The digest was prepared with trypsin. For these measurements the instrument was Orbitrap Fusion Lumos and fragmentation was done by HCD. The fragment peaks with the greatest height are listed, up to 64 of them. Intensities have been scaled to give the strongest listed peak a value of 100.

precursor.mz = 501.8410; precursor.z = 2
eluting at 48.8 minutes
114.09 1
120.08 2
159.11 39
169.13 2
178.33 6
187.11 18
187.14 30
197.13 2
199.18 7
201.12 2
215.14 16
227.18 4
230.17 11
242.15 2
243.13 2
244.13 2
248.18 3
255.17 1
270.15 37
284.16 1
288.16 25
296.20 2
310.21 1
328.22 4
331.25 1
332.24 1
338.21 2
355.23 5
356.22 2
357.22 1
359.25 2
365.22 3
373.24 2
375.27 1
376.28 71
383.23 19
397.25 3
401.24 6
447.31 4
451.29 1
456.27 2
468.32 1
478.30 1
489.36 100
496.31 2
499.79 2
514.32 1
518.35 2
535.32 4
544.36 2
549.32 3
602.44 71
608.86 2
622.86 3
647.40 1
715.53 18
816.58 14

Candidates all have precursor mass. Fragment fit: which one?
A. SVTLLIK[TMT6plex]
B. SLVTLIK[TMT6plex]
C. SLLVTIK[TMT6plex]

Answer: A, SVTLLIK[TMT6plex]. In terms of matched b and y ions, the counts are 9 for A, 6 for B and 4 for C.

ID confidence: 98%
What each peak is:
- 159.11: a2
- 187.11: b2
- 187.14: int TL-CO
- 197.13: int TL-H2O
- 199.18: int LL-CO
- 201.12: int VT
- 215.14: int TL
- 227.18: int LL
- 230.17: tag ion
- 270.15: b3-H2O
- 288.16: b3
- 310.21: int TLL-H2O
- 328.22: int TLL
- 359.25: y1-NH3
- 373.24: a4
- 376.28: y1
- 383.23: b4-H2O
- 401.24: b4
- 489.36: y2
- 496.31: b5-H2O
- 514.32: b5
- 602.44: y3
- 715.53: y4
- 816.58: y5